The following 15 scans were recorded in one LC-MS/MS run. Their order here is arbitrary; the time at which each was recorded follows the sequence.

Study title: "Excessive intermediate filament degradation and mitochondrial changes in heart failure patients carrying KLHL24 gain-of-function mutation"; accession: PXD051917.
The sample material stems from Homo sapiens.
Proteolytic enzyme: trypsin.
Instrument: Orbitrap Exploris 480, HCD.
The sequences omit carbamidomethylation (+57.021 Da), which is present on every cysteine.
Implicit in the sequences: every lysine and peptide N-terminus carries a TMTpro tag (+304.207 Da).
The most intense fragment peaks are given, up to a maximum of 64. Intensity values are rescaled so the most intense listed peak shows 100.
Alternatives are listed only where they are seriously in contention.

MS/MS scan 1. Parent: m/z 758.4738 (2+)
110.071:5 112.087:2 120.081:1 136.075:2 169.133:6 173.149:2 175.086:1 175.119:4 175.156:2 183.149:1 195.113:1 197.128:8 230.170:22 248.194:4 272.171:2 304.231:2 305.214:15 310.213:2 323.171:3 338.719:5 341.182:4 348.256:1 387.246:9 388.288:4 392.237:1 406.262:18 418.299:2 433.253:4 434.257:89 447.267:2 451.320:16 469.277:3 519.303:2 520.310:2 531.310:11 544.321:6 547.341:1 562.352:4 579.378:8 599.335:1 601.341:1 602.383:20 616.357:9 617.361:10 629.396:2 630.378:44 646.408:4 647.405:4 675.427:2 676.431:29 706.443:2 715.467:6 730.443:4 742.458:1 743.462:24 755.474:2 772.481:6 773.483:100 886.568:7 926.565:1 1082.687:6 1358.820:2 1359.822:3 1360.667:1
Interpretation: EPVLPPQK
Confidence: 99%
Peak labels:
169.133,int PV-CO
195.113,int PP
197.128,int PV
305.214,tag ion
310.213,int PVL
323.171,int PPQ
387.246,y4²⁺
406.262,a1
434.257,b1
451.320,y1
531.310,b2
562.352,y2-NH3
579.378,y2
602.383,a3
630.378,b3
676.431,y3
715.467,a4
743.462,b4
755.474,y4-H2O
773.483,y4
886.568,y5
1082.687,y7
Elution time: 81.4 minutes

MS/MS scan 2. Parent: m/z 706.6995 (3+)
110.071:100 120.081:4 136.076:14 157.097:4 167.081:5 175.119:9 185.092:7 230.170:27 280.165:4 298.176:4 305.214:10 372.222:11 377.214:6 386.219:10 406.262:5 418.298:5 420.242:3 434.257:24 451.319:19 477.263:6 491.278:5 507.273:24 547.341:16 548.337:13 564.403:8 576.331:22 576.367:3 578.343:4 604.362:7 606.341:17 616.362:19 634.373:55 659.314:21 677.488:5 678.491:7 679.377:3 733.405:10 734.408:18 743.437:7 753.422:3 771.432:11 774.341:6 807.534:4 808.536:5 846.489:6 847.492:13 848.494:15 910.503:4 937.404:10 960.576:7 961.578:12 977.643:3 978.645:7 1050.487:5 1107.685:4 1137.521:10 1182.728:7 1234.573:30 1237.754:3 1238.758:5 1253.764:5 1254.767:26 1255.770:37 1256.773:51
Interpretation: ELSHLPSLYDYSAYR
Confidence: 99%
Peak labels:
110.071,imm. H
136.076,imm. Y
157.097,int PS-CO
167.081,int PS-H2O
175.119,y1
185.092,int PS
280.165,int LPS-H2O
298.176,int LPS
305.214,tag ion
377.214,b4-H2O²⁺
386.219,b4²⁺
406.262,a1
434.257,b1
547.341,b2
616.362,b3-H2O
634.373,b3
659.314,y5
743.437,a4
753.422,b4-H2O
771.432,b4
774.341,y6
937.404,y7
1050.487,y8
1137.521,y9
1234.573,y10
Elution time: 100.9 minutes

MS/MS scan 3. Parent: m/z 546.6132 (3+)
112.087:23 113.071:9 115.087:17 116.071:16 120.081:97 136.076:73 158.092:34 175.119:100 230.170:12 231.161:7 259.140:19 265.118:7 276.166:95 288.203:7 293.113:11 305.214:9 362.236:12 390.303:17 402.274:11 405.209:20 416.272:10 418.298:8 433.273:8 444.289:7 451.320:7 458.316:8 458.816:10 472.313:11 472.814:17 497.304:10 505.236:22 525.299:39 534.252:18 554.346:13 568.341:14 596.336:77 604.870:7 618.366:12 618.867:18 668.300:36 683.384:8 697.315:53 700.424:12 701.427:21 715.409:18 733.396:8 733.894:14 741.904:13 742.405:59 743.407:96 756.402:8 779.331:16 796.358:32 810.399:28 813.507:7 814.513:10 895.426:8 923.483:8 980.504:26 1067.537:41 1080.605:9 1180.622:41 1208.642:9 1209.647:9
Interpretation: GYAFVQYSNER
Confidence: 99%
Peak labels:
112.087,imm. R-NH3
120.081,imm. F
136.076,imm. Y
158.092,y1-NH3
175.119,y1
305.214,tag ion
362.236,b1
497.304,a2
505.236,y4
525.299,b2
568.341,a3
596.336,b3
668.300,y5
715.409,a4
743.407,b4
779.331,y6-NH3
796.358,y6
895.426,y7
Elution time: 82.1 minutes

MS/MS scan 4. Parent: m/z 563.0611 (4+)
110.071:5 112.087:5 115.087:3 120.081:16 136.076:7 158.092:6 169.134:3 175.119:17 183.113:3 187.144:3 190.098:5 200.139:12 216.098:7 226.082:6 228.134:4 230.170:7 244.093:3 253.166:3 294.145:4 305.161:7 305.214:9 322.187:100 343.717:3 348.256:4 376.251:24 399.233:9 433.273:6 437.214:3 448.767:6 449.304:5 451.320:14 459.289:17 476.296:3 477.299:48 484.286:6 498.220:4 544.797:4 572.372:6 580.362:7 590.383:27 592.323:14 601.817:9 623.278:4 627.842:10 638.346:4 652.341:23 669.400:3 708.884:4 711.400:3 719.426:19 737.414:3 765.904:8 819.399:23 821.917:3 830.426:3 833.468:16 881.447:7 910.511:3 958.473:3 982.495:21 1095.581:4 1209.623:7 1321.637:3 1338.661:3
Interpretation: ATLENITNLRPVGEDFR
Confidence: 99%
Peak labels:
112.087,imm. R-NH3
120.081,imm. F
158.092,y1-NH3
175.119,y1
200.139,int NI-CO
216.098,int TN
226.082,int EN-H2O
228.134,int NI
244.093,int EN
305.161,y2-NH3
305.214,tag ion
322.187,y2
348.256,a1
376.251,b1
437.214,y3
449.304,a2
459.289,b2-H2O
477.299,b2
498.220,int PVGED
544.797,y9²⁺
572.372,b3-H2O
590.383,b3
601.817,y10²⁺
623.278,y5
652.341,y11²⁺
708.884,y12²⁺
719.426,b4
765.904,y13²⁺
819.399,y7
821.917,y14-NH3²⁺
830.426,y14²⁺
833.468,b5
958.473,y8-NH3
Elution time: 102.4 minutes

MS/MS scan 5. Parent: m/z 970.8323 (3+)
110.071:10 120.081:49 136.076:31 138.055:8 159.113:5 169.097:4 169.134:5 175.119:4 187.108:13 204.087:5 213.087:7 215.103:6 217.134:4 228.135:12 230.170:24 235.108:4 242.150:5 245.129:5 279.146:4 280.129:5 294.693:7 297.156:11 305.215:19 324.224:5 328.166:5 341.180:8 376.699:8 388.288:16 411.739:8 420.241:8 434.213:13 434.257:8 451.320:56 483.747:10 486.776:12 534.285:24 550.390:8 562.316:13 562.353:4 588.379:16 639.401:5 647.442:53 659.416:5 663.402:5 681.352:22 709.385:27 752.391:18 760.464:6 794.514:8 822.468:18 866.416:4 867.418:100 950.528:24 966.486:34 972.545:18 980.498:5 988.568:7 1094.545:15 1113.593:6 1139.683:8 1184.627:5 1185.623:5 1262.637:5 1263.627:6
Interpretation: EQFLQYAYDITFDPDTAHK
Confidence: 99%
Peak labels:
110.071,imm. H
120.081,imm. F
136.076,imm. Y
294.693,y2²⁺
305.215,tag ion
434.257,b1
451.320,y1
486.776,y6²⁺
562.316,b2
588.379,y2
659.416,y3
709.385,b3
760.464,y4
822.468,b4
950.528,b5
972.545,y6
1113.593,b6
1184.627,b7
1185.623,b7+i
Elution time: 128.3 minutes

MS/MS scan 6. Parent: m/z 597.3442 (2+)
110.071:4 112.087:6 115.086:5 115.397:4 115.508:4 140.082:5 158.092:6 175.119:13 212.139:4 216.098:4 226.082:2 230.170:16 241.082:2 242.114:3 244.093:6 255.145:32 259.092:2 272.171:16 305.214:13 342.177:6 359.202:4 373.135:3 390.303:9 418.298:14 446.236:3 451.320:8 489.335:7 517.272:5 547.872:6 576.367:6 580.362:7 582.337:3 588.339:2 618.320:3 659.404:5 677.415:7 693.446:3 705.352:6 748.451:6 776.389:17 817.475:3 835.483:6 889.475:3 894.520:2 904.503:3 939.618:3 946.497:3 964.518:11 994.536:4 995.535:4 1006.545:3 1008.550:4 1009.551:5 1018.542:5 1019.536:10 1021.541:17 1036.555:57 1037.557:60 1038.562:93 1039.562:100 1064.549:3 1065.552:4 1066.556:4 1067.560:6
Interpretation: IASTASSPR
Confidence: 99%
Peak labels:
112.087,imm. R-NH3
158.092,y1-NH3
175.119,y1
255.145,y2-NH3
272.171,y2
305.214,tag ion
342.177,y3-NH3
359.202,y3
390.303,a1
418.298,b1
446.236,y4
489.335,b2
517.272,y5
576.367,b3
588.339,p-H2O²⁺
618.320,y6
659.404,b4-H2O
677.415,b4
705.352,y7
748.451,b5
776.389,y8
817.475,b6-H2O
835.483,b6
904.503,b7-H2O
Elution time: 53.9 minutes

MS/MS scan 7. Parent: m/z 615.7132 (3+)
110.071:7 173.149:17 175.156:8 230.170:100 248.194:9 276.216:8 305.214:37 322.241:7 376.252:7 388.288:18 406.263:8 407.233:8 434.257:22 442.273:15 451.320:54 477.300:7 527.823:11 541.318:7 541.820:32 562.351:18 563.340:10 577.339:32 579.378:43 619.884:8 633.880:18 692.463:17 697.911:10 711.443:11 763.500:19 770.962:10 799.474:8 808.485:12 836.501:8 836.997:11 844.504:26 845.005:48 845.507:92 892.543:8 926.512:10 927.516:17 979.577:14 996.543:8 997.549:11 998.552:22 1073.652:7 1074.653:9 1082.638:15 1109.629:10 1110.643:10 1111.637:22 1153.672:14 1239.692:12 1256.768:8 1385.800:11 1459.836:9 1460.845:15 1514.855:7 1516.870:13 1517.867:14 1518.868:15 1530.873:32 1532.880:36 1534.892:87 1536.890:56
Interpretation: EKSEAIQK
Confidence: 99%
Peak labels:
305.214,tag ion
406.263,a1
434.257,b1
451.320,y1
477.300,b3²⁺
541.820,b4²⁺
562.351,y2-NH3
577.339,b5²⁺
579.378,y2
633.880,b6²⁺
692.463,y3
697.911,b7²⁺
763.500,y4
892.543,y5
979.577,y6
1082.638,b4
1153.672,b5
Elution time: 64.8 minutes

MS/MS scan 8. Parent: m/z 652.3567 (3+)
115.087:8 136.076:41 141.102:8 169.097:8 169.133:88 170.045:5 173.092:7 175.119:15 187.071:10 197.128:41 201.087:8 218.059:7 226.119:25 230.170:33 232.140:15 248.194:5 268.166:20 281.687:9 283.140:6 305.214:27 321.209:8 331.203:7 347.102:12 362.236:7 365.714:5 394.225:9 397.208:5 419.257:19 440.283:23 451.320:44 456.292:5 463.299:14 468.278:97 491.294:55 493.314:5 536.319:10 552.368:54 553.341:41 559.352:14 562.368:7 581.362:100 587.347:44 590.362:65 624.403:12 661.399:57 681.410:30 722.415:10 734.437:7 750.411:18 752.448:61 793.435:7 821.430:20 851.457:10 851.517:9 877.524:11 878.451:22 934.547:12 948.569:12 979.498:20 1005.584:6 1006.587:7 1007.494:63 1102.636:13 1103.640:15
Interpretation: WVACGEPVAETK
Confidence: 99%
Peak labels:
268.166,int PVA
305.214,tag ion
347.102,int CGE
397.208,int EPVA
451.320,y1
463.299,a1
491.294,b1
552.368,y2
562.368,a2
590.362,b2
661.399,b3
681.410,y3
734.437,y4-H2O
752.448,y4
793.435,a4
821.430,b4
851.517,y5
878.451,b5
948.569,y6
979.498,a6
1007.494,b6
Likely interfering peptide: GGPAYTPAGPQVPPLAR, 3+, precursor 651.70. Ions: y1 175.119, b2 419.257, y4 456.292, b4 587.347, b5 750.411, b6 851.457, y8 877.524, y9 934.547, y10 1005.584, y11 1102.636
Elution time: 89.7 minutes

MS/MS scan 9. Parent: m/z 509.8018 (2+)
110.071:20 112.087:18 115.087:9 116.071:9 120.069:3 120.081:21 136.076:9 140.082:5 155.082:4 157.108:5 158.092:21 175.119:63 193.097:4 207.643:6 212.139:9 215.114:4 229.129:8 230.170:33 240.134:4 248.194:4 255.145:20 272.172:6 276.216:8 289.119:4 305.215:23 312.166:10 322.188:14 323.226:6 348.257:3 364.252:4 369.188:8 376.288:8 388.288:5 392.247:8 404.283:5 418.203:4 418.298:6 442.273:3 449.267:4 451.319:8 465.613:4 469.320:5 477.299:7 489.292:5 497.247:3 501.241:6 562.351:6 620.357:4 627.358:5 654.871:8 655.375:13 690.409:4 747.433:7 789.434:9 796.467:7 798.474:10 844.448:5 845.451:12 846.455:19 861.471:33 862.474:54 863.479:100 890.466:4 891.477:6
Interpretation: SLGAGGPR
Confidence: 99%
Peak labels:
112.087,imm. R-NH3
157.108,y1-H2O
158.092,y1-NH3
175.119,y1
229.129,y5²⁺
255.145,y2-NH3
272.172,y2
305.215,tag ion
312.166,y3-NH3
364.252,a1
369.188,y4-NH3
392.247,b1
497.247,y6-NH3
562.351,b3
627.358,y7
690.409,b5
747.433,b6
Elution time: 52.1 minutes

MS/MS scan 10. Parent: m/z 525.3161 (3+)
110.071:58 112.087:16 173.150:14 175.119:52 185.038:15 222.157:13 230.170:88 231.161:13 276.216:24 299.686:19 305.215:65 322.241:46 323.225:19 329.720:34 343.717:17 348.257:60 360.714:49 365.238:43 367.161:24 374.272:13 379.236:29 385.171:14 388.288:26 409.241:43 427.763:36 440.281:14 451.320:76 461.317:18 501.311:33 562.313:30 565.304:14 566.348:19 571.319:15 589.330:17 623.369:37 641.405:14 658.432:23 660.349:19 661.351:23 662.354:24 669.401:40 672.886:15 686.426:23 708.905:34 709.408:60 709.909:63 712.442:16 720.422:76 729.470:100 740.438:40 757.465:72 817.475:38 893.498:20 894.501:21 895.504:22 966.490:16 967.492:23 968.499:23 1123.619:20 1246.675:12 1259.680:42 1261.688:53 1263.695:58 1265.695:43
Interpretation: RGPAAPPGDK
Confidence: 99%
Peak labels:
112.087,imm. R-NH3
231.161,b1²⁺
299.686,b3-NH3²⁺
305.215,tag ion
343.717,b4²⁺
360.714,y4²⁺
367.161,int PPGD
379.236,b5²⁺
409.241,y5²⁺
427.763,b6²⁺
451.320,y1
461.317,b1
501.311,b2-NH3
562.313,b9²⁺
566.348,y2
623.369,y3
658.432,a4
669.401,b4-NH3
686.426,b4
720.422,y4
729.470,a5
740.438,b5-NH3
757.465,b5
817.475,y5
1123.619,b9
Elution time: 53.4 minutes

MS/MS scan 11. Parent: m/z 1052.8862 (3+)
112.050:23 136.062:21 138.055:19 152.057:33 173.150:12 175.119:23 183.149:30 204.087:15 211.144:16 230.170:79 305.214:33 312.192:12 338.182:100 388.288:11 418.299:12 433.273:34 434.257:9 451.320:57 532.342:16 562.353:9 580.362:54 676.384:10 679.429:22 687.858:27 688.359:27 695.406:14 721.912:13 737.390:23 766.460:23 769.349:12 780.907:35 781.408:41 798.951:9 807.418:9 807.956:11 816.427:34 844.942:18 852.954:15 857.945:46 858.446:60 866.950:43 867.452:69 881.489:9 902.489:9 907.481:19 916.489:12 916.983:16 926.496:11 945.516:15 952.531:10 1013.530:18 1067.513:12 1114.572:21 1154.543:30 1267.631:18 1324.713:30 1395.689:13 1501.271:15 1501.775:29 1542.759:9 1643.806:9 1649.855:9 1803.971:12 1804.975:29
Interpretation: QVYKGEEATFQISGLQTNTDYR
Confidence: 99%
Peak labels:
175.119,y1
305.214,tag ion
338.182,y2
433.273,b1
532.342,b2
695.406,b3
721.912,b7²⁺
769.349,y6
798.951,b9-H2O²⁺
807.956,b9²⁺
881.489,b10²⁺
945.516,b11²⁺
1067.513,y9
1154.543,y10
1267.631,y11
1395.689,y12
1542.759,y13
1643.806,y14
Elution time: 96.2 minutes

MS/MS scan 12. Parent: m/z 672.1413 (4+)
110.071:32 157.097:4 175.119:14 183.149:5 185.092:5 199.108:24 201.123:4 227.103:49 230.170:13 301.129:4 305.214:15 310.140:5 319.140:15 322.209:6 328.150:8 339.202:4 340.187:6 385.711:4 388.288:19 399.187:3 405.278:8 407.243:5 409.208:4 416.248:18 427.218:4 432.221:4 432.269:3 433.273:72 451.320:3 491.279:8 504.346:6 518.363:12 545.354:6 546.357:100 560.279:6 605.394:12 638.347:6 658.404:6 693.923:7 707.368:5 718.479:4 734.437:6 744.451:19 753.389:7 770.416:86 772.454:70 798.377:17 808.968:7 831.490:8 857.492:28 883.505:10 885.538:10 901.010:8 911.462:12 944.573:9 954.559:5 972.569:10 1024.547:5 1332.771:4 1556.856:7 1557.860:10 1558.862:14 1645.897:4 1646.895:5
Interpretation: QLPELSPETAKIPLQQER
Confidence: 99%
Peak labels:
157.097,int SP-CO
175.119,y1
185.092,int SP
199.108,int PE-CO
201.123,int LS
227.103,int PE
305.214,tag ion
310.140,int PET-H2O
328.150,int PET
339.202,int PLQ
340.187,int LPE
385.711,y6²⁺
399.187,int PETA
405.278,a1
427.218,int PELS
432.221,y3
433.273,b1
504.346,int AK
518.363,a2
546.357,b2
560.279,y4
605.394,int TAK
658.404,y8²⁺
693.923,y9²⁺
718.479,int TAKI
734.437,int ETAK
744.451,y10²⁺
753.389,y6-NH3
770.416,y6
772.454,b4
808.968,y11²⁺
831.490,int PETAK
857.492,y12²⁺
883.505,y7
885.538,b5
901.010,y13²⁺
944.573,a6
954.559,b6-H2O
972.569,b6
Elution time: 101.2 minutes

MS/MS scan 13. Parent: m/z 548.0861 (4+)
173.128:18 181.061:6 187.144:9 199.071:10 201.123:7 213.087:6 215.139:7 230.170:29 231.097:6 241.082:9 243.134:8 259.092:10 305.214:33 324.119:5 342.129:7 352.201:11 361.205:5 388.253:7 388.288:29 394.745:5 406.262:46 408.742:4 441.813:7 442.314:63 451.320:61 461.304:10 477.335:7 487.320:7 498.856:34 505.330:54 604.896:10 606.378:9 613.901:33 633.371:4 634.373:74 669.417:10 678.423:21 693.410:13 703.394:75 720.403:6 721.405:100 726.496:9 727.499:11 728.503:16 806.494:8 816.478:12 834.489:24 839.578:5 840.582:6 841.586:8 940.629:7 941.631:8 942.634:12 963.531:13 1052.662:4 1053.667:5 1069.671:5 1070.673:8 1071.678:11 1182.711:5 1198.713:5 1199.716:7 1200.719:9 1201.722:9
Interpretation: TVESLEETLKK
Confidence: 99%
Peak labels:
173.128,int SL-CO
187.144,int TL-CO
201.123,int SL
213.087,int ET-H2O
215.139,int TL
231.097,int ET
241.082,int EE-H2O
243.134,int LE
259.092,int EE
305.214,tag ion
406.262,b1
442.314,y2²⁺
451.320,y1
477.335,a2
487.320,b2-H2O
498.856,y3²⁺
505.330,b2
604.896,y5-H2O²⁺
606.378,a3
613.901,y5²⁺
634.373,b3
669.417,y6-H2O²⁺
678.423,y6²⁺
693.410,a4
703.394,b4-H2O
721.405,b4
806.494,a5
816.478,b5-H2O
834.489,b5
963.531,b6
Elution time: 99.6 minutes

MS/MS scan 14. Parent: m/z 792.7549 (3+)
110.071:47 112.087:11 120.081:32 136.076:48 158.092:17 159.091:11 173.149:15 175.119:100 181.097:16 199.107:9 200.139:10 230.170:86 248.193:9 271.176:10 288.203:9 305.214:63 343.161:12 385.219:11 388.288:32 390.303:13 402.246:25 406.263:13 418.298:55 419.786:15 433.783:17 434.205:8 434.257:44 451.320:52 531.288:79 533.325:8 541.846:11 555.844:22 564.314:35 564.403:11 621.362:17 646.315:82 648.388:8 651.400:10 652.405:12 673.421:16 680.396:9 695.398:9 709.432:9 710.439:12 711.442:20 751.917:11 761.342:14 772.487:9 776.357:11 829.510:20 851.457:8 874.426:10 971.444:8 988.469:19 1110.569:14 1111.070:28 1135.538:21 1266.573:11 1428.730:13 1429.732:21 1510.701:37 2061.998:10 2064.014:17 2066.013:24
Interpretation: EKPFMFNLDDENIR
Confidence: 99%
Peak labels:
112.087,imm. R-NH3
120.081,imm. F
158.092,y1-NH3
175.119,y1
271.176,y2-NH3
288.203,y2
305.214,tag ion
343.161,int NLD
385.219,y3-NH3
402.246,y3
406.263,a1
433.783,b2²⁺
434.257,b1
531.288,y4
555.844,b4²⁺
621.362,b5²⁺
646.315,y5
751.917,b7²⁺
761.342,y6
874.426,y7
971.444,y8-NH3
988.469,y8
1135.538,y9
1266.573,y10
1510.701,y12
Elution time: 105.5 minutes

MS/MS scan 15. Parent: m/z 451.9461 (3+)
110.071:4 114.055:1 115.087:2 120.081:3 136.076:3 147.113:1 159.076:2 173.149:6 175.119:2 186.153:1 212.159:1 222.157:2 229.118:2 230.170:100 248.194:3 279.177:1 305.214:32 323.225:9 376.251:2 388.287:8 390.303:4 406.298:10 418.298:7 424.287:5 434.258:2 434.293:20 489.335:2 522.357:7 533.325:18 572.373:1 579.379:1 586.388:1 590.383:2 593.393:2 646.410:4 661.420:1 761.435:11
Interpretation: LDLDAAK
Confidence: 98%
Peak labels:
305.214,tag ion
390.303,a1
418.298,b1
434.293,y1-NH3
522.357,y2
533.325,b2
593.393,y3
646.410,b3
761.435,b4
Elution time: 88.5 minutes